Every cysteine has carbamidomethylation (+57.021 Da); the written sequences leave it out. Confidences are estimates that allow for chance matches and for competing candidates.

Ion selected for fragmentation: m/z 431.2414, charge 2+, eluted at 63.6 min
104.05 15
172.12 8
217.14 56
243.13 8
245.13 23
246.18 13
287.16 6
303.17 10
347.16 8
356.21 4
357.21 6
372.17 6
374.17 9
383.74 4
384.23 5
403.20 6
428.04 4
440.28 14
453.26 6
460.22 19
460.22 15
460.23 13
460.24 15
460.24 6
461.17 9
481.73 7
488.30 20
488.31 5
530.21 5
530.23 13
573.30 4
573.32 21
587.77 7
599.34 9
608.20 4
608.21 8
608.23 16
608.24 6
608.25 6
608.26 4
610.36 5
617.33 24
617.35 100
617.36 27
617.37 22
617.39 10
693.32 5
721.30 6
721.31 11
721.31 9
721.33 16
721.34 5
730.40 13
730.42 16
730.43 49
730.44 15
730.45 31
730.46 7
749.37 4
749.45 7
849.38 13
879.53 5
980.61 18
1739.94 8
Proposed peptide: MLEIEVK (prob. 95%)
Calculated monoisotopic mass: 860.4677 Da
Precursor error: +0.6 ppm
Intensity explained: 32%
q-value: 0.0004
Taxon: Fasciola hepatica
Neutral mass: 860.468 Da
Interpreted peaks: 104.05 -> imm. M, 217.14 -> a2, 245.13 -> b2, 246.18 -> y2, 357.21 -> y3-H2O, 372.17 -> internal EIE, 374.17 -> b3, 488.30 -> y4, 599.34 -> y5-H2O, 617.35 -> y5, 730.44 -> y6

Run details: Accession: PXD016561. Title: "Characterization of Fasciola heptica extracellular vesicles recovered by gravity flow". Derived from Fasciola hepatica. Experimental condition: material: extracellular vesicles from excretory-secretory products; time: adult stage, 5 h culture; extract: gravity flow dialysis isolation. Protease: trypsin.